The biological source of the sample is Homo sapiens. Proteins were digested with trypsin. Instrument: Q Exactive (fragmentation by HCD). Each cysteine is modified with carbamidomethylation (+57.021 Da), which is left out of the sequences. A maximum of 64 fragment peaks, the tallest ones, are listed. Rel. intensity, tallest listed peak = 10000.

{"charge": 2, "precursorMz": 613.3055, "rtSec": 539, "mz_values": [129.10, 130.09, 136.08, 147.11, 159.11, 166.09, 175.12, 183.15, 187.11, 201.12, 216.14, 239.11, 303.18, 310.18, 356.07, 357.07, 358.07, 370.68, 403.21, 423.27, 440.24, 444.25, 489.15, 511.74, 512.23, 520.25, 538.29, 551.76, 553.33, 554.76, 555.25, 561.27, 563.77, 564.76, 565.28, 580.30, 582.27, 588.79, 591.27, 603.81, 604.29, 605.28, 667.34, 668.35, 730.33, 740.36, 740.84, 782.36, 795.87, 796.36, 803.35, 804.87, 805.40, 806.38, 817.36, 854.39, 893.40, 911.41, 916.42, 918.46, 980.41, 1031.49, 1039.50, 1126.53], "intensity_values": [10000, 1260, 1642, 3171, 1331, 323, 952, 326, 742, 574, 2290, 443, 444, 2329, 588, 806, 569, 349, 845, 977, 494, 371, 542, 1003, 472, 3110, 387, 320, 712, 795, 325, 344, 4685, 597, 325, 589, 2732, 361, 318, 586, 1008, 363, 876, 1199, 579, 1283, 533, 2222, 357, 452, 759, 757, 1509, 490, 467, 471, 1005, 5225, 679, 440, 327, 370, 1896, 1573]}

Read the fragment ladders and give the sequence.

With a charge of 2+, the precursor at m/z 613.3055 amounts to 1224.596 Da as a neutral molecule.

y ladder, read from the C-terminal end, beginning with water plus a proton (19.018):
y1 147.11: +128.09 = K
y2 310.18: +163.07 = Y
y3 423.27: +113.09 = L/I
y4 538.29: +115.02 = D
y5 667.34: +129.05 = E
y6 782.36: +115.02 = D
y7 911.41: +129.05 = E
y8 1039.50: +128.09 = K
y9 1126.53: +87.03 = S
Spacing between the final y ion and MH+: 99.07 = V

b series (read from the N-terminus; start 1.007, a proton):
b2 187.11: +186.10 = a gap that fits S + V (order open)
b4 444.25: +257.14 = a gap that fits E + K, or R + T (order open)
b? 803.35: +359.10 = a stretch of undetermined residues
Final b -> MH+ less water: 404.24 = a stretch of undetermined residues

Peptide: VSKEDEDIYK | calculated mass: 1224.587 Da. The ladders do not distinguish L from I.

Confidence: 99%
Assigned peaks: {"y1+": 147.11, "y2+": 310.18, "y3+": 423.27, "y4+": 538.29, "y5+": 667.34, "y6+": 782.36, "y7+": 911.41, "y8+": 1039.50, "y8++": 520.25, "y9+": 1126.53, "y9++": 563.77, "b2+": 187.11, "b4+": 444.25, "b7+": 803.35, "y1-H2O+": 129.10, "y1-NH3+": 130.09, "y7-H2O+": 893.40, "y8-NH3++": 511.74, "y9-H2O++": 554.76, "y9-NH3++": 555.25, "a2+": 159.11, "prec-H2O++": 604.29, "internal SK": 216.14, "imm Y": 136.08}